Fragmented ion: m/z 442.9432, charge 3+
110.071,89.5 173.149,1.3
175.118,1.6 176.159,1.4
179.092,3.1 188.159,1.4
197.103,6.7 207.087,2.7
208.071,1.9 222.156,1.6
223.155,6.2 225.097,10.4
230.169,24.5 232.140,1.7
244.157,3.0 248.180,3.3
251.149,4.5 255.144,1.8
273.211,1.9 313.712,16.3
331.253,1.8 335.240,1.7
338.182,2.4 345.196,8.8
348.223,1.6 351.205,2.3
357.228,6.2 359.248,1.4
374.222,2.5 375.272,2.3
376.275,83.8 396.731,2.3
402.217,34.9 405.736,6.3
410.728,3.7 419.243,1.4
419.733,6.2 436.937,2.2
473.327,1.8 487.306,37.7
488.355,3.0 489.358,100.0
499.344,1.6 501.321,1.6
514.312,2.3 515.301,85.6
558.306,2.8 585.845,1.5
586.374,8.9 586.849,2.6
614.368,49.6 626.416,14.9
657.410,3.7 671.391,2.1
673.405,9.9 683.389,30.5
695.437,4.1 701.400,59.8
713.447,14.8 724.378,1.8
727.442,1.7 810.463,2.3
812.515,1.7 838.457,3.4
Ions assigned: 110.071 -> Imm-H | 197.103 -> SH-CO internal | 207.087 -> SH-H2O internal | 223.155 -> HL-CO internal | 225.097 -> SH internal | 230.169 -> cleaved tag | 251.149 -> HL internal | 313.712 -> y_3^2+ | 338.182 -> SHL internal | 345.196 -> b_1 | 348.223 -> y_4-H2O^2+ | 357.228 -> y_4^2+ | 359.248 -> y_1-NH3 | 374.222 -> a_2 | 376.275 -> y_1 | 402.217 -> b_2 | 410.728 -> b_6-H2O^2+ | 419.733 -> b_6^2+ | 436.937 -> precursor-H2O^3+ | 487.306 -> a_3 | 489.358 -> y_2 | 515.301 -> b_3 | 586.374 -> a_4 | 614.368 -> b_4 | 626.416 -> y_3 | 673.405 -> a_5 | 683.389 -> b_5-H2O | 695.437 -> y_4-H2O | 701.400 -> b_5 | 713.447 -> y_4 | 810.463 -> a_6 | 812.515 -> y_5 | 838.457 -> b_6
Proposed peptide: (tmt)-DGIVSHLK(tmt) (prob. 0.99)
Molecular formula: C54[13C]8H105N13[15N]2O16
Theoretical neutral mass: 1325.8073 Da
Intensity explained: 92%
Backbone bonds with an ion: 7 of 7
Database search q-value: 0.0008
Protein match: Protein disulfide-isomerase (PDIA3, A0ABI8ACP4)
Location: 122-129
Taxon: Felis catus
Measured neutral mass: 1325.808 Da
Peptide ends: one end was not made by the enzyme
Order taken from the database: none

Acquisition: The specimen is from Felis catus. The sample: material: kidney cortex. Enzymatic digestion was performed using trypsin. Acquisition was done on Orbitrap Fusion Lumos.